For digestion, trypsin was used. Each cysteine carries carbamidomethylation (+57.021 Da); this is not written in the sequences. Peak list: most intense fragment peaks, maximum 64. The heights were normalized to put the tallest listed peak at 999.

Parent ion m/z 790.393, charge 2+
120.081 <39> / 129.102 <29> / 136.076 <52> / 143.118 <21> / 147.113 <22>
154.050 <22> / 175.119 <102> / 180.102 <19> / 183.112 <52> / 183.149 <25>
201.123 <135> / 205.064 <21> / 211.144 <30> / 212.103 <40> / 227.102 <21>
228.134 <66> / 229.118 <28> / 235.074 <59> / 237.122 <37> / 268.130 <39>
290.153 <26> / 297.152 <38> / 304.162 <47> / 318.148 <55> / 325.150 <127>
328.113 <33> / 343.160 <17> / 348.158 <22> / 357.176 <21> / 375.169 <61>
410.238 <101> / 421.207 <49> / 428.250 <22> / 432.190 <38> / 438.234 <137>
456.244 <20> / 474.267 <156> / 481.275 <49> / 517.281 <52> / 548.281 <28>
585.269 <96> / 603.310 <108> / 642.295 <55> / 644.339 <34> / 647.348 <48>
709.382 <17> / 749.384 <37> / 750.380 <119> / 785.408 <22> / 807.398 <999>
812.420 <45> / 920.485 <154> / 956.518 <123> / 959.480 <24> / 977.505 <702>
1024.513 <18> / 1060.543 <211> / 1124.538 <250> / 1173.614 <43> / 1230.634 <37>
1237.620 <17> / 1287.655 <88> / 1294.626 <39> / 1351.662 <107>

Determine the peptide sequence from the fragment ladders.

Neutral precursor mass: 1578.771 Da, from m/z 790.393 at charge 2+.

The y series goes from the C-terminus, and its starting value is water plus a proton (19.018):
y1 175.119: +156.101 = R
y2 304.162: +129.043 = E
y4 474.267: +170.105 = possibly A + V, or G + L/I (order not shown)
y5 603.310: +129.043 = E
y6 750.380: +147.070 = F
y7 807.398: +57.018 = G
y8 920.485: +113.087 = L/I
y9 977.505: +57.020 = G
y10 1124.538: +147.033 = M(+15.99)
y11 1237.620: +113.082 = L/I
y 1351.662: +114.042 = a gap consistent with N, or G + G
Last y ion to MH+: 228.12 = possibly D + L/I, or E + V (order not shown)

We read the b series from the N-terminus, starting from a proton (1.007):
b2 229.118: +228.111 = possibly D + L/I, or E + V, or M + P (order not shown)
b 343.160: +114.042 = a gap consistent with N, or G + G
b 456.244: +113.084 = L/I

These steps get as far as (228.111 Da)(114.042 Da)LM(+15.99)GLGFE(170.105 Da)ER, leaving the gaps open. L stands for leucine or isoleucine, which have the same mass.

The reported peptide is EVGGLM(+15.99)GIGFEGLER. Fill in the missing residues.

228.111: EV, 228.111 by calculation
114.042: GG, 114.043 by calculation
170.105: GL, 170.106 by calculation
Peptide mass: 1578.771 Da (calculated).

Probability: 0.99
Peaks accounted for: [(120.08, "imm. F"), (175.12, "y1"), (201.12, "a2"), (205.06, "M(+15.99)G internal"), (228.13, "GGL internal"), (229.12, "b2"), (268.13, "b3-H2O"), (304.16, "y2"), (318.15, "GLM(+15.99) internal"), (325.15, "b4-H2O"), (343.16, "b4"), (375.17, "GGLM(+15.99) internal"), (428.25, "a5"), (438.23, "b5-H2O"), (456.24, "b5"), (474.27, "y4"), (585.27, "b6-H2O"), (603.31, "y5"), (642.30, "b7-H2O"), (750.38, "y6"), (807.40, "y7"), (920.49, "y8"), (977.51, "y9"), (1060.54, "y10-CH4SO"), (1124.54, "y10"), (1237.62, "y11"), (1351.66, "y13")]